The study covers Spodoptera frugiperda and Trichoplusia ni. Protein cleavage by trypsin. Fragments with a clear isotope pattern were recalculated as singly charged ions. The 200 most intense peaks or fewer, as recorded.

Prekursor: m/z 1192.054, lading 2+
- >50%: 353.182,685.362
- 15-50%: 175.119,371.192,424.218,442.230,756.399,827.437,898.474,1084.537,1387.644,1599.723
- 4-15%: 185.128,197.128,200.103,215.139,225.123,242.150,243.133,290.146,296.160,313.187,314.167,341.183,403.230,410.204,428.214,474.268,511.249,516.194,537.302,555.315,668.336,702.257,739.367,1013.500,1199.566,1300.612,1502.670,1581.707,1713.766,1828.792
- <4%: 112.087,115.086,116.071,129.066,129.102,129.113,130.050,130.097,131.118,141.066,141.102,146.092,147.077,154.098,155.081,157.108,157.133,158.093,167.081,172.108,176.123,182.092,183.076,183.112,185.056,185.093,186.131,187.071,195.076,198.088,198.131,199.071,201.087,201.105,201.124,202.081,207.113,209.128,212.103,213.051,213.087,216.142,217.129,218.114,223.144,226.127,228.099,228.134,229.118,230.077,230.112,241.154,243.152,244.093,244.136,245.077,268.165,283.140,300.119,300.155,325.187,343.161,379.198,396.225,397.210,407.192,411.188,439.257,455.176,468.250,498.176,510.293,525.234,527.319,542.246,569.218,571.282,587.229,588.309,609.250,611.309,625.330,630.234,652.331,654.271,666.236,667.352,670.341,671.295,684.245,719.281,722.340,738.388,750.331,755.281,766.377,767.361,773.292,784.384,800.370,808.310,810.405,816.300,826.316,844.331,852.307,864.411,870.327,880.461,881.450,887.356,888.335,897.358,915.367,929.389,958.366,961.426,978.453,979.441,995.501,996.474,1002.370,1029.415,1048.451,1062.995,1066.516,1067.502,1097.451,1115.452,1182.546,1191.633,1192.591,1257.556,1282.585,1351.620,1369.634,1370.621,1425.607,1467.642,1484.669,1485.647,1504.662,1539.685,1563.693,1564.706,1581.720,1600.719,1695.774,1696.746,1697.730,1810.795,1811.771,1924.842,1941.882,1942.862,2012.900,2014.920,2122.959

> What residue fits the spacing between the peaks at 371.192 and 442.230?
The observed gap, 71.038, agrees with the residue mass of alanine (A), 71.037.

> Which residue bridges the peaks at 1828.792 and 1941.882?
Here the gap is 113.090, a match for leucine or isoleucine (L/I) with its residue mass of 113.084.

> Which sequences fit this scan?
ELQALDNPDSTDADAAAPNALDR
Posterior probability: 0.99

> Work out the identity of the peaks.
112.087 = imm R-17, 129.113 = imm R, 157.108 = y1-18, 157.133 = int AL-28, 158.093 = y1-17, 172.108 = int QA-28, 175.119 = y1, 176.123 = y1 iso1, 185.093 = int PD-28, 185.128 = int AL, 186.131 = int AL iso1, 187.071 = int DA, 200.103 = int QA, 201.105 = int QA iso1, 201.124 = int LD-28, 202.081 = int DN-28, 212.103 = int NP, 213.087 = int PD, 215.139 = a2, 216.142 = a2 iso1, 225.123 = b2-18, 226.127 = b2-18 iso1, 229.118 = int LD, 230.077 = int DN, 242.150 = int LQ, 243.133 = b2, 243.152 = int LQ iso1, 244.136 = b2 iso1, 283.140 = int APN, 290.146 = y2, 300.119 = int PDS, 300.155 = int ALD, 313.187 = int LQA, 343.161 = int LDN, 353.182 = b3-18, 371.192 = b3, 396.225 = int PNAL, 403.230 = y3, 424.218 = b4-18, 428.214 = int QALD, 442.230 = b4, 474.268 = y4, 511.249 = int PNALD, 516.194 = int PDSTD, 527.319 = a5, 537.302 = b5-18, 555.315 = b5, 571.282 = y5-17, 587.229 = int PDSTDA, 588.309 = y5, 652.331 = b6-18, 667.352 = y6-18, 668.336 = y6-17, 670.341 = b6, 685.362 = y6, 738.388 = y7-18, 739.367 = y7-17, 756.399 = y7, 766.377 = b7-18, 767.361 = b7-17, 784.384 = b7, 800.370 = y16(2+), 810.405 = y8-17, 827.437 = y8, 864.411 = b8-17, 880.461 = y9-18, 898.474 = y9, 978.453 = b9-18, 979.441 = b9-17, 1013.500 = y10, 1067.502 = y11-17, 1084.537 = y11, 1182.546 = y12-17, 1199.566 = y12, 1300.612 = y13, 1369.634 = y14-18, 1387.644 = y14, 1484.669 = y15-18, 1502.670 = y15, 1581.707 = y16-18, 1599.723 = y16, 1600.719 = y16 iso1, 1696.746 = y17-17, 1713.766 = y17, 1810.795 = y18-18, 1811.771 = y18-17, 1828.792 = y18, 1924.842 = y19-17, 1941.882 = y19, 2012.900 = y20, 2122.959 = y21-18

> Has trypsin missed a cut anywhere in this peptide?
The peptide contains none.